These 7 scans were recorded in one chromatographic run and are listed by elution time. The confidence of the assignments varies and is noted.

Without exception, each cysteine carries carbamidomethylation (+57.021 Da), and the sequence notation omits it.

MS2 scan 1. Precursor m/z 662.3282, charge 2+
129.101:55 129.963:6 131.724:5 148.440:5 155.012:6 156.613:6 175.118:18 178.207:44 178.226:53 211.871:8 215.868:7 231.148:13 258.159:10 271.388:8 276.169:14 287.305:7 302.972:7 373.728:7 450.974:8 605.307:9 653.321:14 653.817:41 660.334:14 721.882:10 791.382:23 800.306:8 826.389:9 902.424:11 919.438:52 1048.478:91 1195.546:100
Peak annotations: 175.12 (y1 +R) | 660.33 (y4 +K[GG]QD) | 791.38 (y5 +M) | 919.44 (y6 +Q) | 1048.48 (y7 +E) | 1195.55 (y8 +F) | 276.17 (b2 +KF) | 258.16 (b2-H2O) | 653.32 (parent-H2O++) | 653.82 (parent-NH3++)
Call: KFEQMK[GG]QDR (confident)
From protein: Polyadenylate-binding protein 1 (PABPC1, P11940) | Species: Homo sapiens | Measured neutral mass: 1322.642 Da | Order not fixed by the main ion series: K6-D8

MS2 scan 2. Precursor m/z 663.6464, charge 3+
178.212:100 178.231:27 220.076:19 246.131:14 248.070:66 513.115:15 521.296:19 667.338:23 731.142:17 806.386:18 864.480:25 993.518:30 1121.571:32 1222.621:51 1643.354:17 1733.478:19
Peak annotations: 521.30 (y5) | 864.48 (y7 +TK[GG]) | 993.52 (y8 +E) | 1121.57 (y9 +Q) | 1222.62 (y10 +T) | 248.07 (b2 +SC) | 667.34 (y11-NH3++) | 806.39 (y13-NH3++) | 220.08 (a2)
Call: SCLDYQTQETK[GG]SSLSK (probable)
From protein: A-kinase anchor protein 10, mitochondrial (AKAP10, O43572) | Species: Homo sapiens | Measured neutral mass: 1987.917 Da | Order not fixed by the main ion series: S1-C2, L3-Q6, T10-K11, S12-K16

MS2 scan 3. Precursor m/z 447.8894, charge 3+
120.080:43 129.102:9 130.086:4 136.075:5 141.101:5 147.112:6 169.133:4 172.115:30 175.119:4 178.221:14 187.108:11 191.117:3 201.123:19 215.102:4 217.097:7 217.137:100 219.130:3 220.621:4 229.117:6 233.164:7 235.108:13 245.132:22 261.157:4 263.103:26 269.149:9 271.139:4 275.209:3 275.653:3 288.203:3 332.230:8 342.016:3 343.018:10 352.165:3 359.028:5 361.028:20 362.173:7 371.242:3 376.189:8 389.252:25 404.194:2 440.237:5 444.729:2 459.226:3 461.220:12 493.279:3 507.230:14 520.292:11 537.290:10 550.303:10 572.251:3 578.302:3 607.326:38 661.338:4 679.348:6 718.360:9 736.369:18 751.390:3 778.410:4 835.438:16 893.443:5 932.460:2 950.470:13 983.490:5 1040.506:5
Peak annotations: 147.11 (y1 +K) | 389.25 (y2 +K[GG]) | 520.29 (y3 +M) | 607.33 (y4 +S) | 736.37 (y5 +E) | 835.44 (y6 +V) | 950.47 (y7 +D) | 245.13 (b2 +MI) | 507.23 (b4 +FD) | 129.10 (y1-H2O) | 130.09 (y1-NH3) | 371.24 (y2-H2O) | 718.36 (y5-H2O) | 932.46 (y7-H2O) | 217.14 (a2) | 187.11 (int(DV-CO)) | 201.12 (int(VE-CO)) | 215.10 (int(DV)) | 229.12 (int(VE)) | 235.11 (int(FD-CO)) | 263.10 (int(FD)) | 362.17 (int(FDV)) | 376.19 (int(IFD)) | 461.22 (int(SMK[GG])) | 120.08 (Imm-F)
Call: MIFDVESMK[GG]K (confident)
From protein: Poly [ADP-ribose] polymerase 1 (PARP1, P09874) | Species: Homo sapiens | Measured neutral mass: 1340.646 Da | Order not fixed by the main ion series: M1-I2

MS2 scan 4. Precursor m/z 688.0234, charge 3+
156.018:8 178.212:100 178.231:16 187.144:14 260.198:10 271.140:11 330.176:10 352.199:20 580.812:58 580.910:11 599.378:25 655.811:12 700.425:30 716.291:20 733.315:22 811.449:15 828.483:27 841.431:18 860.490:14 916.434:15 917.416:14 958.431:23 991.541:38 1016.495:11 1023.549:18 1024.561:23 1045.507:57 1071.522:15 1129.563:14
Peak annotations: 260.20 (y2 +LK) | 599.38 (y5 +PLE) | 700.43 (y6 +T) | 828.48 (y7 +Q) | 991.54 (y8 +Y) | 716.29 (b6) | 958.43 (b7 +K[GG]) | 1071.52 (b8 +L)
Call: KPDEDMK[GG]LYQTPLELK (probable)
From protein: Nuclear pore complex protein Nup98-Nup96 (NUP98, P52948) | Species: Homo sapiens | Measured neutral mass: 2061.048 Da | Order not fixed by the main ion series: K1-M6, P12-E14, L15-K16

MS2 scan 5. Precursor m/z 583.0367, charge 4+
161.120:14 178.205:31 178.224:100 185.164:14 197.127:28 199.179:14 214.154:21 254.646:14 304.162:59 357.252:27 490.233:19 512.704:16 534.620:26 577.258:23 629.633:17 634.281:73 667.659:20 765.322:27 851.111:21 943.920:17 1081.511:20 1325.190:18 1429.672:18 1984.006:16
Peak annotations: 304.16 (y2 +ER) | 577.26 (y5 +SAD) | 634.28 (y6 +G) | 765.32 (y7 +M) | 667.66 (y16+++) | 214.15 (a2)
Call: QISPQEFIHELK[GG]MGSADER (probable)
From protein: Protein diaphanous homolog 3 (DIAPH3, Q9NSV4) | Species: Homo sapiens | Measured neutral mass: 2328.118 Da | Order not fixed by the main ion series: Q1-S3, P4-K12, S15-D17, E18-R19

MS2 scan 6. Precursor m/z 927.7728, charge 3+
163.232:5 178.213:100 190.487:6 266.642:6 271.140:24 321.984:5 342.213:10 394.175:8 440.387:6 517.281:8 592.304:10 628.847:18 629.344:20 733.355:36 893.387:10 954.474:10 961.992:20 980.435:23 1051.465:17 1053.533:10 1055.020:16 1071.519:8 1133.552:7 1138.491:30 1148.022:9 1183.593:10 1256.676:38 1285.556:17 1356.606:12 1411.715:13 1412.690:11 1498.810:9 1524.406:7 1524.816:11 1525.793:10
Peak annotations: 394.18 (y3 +CSK) | 733.36 (y6 +PEL) | 893.39 (y7 +C) | 980.44 (y8 +S) | 1051.47 (y9 +A) | 1138.49 (y10 +S) | 1285.56 (y11 +F) | 1356.61 (y12 +A) | 271.14 (b3 +AAQ) | 517.28 (b5 +VF)
Call: AAQVFFLK[GG]GGYEAFSASCPELCSK (probable)
From protein: Dual specificity protein phosphatase 1 (DUSP1, P28562) | Species: Homo sapiens | Measured neutral mass: 2780.297 Da | Order not fixed by the main ion series: A1-Q3, V4-F5, F6-E12, P19-L21, C22-K24

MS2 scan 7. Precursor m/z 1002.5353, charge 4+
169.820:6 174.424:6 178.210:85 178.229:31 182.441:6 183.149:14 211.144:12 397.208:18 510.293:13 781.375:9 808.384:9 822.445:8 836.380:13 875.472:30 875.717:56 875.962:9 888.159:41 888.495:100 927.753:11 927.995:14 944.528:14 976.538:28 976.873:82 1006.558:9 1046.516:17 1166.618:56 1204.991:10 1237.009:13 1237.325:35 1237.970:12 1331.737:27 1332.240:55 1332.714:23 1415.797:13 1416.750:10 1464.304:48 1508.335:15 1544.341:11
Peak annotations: 822.45 (y13++) | 1331.74 (y21++) | 888.16 (y21+++) | 1464.30 (y24++ +PPA) | 976.54 (y24+++) | 1166.62 (y30+++) | 927.75 (y32++++ +PL) | 397.21 (b4) | 510.29 (b5 +L) | 888.50 (y21+++ isotope) | 976.87 (y24+++ isotope) | 1332.24 (y21++ isotope)
Call: ADIPLPEGEASPPAPPLK[GG]QVLEMQEQLQKLEVELR (possible)
Measured neutral mass: 4006.112 Da

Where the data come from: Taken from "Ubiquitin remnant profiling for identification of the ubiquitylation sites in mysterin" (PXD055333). The biological source of the sample is Homo sapiens. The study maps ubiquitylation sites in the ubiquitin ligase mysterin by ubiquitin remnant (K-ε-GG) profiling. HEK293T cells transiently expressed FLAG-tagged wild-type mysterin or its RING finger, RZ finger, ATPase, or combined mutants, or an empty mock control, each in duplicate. Peptides were produced with trypsin as the protease. The spectra come from Orbitrap Fusion Lumos, and fragmentation was by HCD.